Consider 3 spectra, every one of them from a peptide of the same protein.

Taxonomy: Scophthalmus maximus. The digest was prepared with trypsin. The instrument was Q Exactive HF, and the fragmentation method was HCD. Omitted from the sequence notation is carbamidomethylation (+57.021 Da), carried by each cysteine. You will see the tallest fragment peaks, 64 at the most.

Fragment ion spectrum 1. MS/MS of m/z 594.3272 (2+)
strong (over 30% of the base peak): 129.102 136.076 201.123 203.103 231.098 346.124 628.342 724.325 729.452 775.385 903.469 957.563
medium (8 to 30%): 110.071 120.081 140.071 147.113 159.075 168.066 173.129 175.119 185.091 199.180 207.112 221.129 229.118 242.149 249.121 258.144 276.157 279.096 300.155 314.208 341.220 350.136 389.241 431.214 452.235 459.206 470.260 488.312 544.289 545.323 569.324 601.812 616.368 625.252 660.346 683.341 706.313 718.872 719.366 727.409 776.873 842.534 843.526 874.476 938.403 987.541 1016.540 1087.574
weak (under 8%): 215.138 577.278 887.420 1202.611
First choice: TEDILQVIEK (very high)
What each peak is: 129.102 = y1-H2O | 147.113 = y1 | 203.103 = a2 | 231.098 = b2 | 258.144 = y2-H2O | 276.157 = y2 | 341.220 = int LQV | 346.124 = b3 | 389.241 = y3 | 431.214 = a4 | 459.206 = b4 | 470.260 = int DILQ | 488.312 = y4 | 616.368 = y5 | 729.452 = y6 | 842.534 = y7 | 957.563 = y8

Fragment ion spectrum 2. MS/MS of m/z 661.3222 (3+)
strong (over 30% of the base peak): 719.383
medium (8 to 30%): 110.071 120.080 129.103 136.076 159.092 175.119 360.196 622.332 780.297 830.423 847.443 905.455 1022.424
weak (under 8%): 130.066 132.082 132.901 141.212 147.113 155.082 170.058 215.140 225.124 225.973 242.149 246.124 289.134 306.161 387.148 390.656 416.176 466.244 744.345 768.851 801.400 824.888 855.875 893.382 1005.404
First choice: FQM(ox)NNELELQPGVSGFR (very high)
What each peak is: 120.080 = imm(F) | 155.082 = int PG | 175.119 = y1 | 242.149 = int LQ | 360.196 = y7++ | 466.244 = y4 | 622.332 = y6 | 719.383 = y7 | 780.297 = b6 | 830.423 = y8-NH3 | 847.443 = y8 | 893.382 = b7 | 1005.404 = b8-NH3 | 1022.424 = b8

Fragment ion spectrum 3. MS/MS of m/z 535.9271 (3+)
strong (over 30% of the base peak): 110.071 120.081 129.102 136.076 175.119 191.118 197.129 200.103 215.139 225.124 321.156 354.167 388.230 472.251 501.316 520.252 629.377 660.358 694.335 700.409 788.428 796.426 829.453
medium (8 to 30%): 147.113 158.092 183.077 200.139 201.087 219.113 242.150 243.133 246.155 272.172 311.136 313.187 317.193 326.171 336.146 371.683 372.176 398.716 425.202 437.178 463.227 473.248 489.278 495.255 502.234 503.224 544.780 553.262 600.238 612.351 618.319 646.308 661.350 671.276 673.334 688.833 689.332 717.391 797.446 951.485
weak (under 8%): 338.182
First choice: AFPSDHYAVESQVR (very high)
What each peak is: 110.071 = imm(H) | 120.081 = imm(F) | 136.076 = imm(Y) | 158.092 = y1-NH3 | 175.119 = y1 | 191.118 = a2 | 219.113 = b2 | 437.178 = int PSDH | 463.227 = y12+++ | 472.251 = y4-NH3 | 489.278 = y4 | 544.780 = y9++ | 600.238 = int PSDHY | 618.319 = y5 | 671.276 = int PSDHYA | 694.335 = y12++ | 717.391 = y6 | 788.428 = y7 | 951.485 = y8
Probably mixed in: ELEAQLAAAR [z=2] - 243.133 = b2 | 246.155 = y2 | 317.193 = y3 | 372.176 = b3 | 388.230 = y4 | 501.316 = y5 | 629.377 = y6 | 700.409 = y7 | 829.453 = y8

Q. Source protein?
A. Kynureninase (KYNU, A0A6A4TGK3).

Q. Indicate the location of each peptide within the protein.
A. AFPSDHYAVESQVR (164-177), TEDILQVIEK (201-210), FQMNNELELQPGVSGFR (314-330).

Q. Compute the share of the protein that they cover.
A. Residues covered: 41; residues in the protein: 561; coverage: 7%.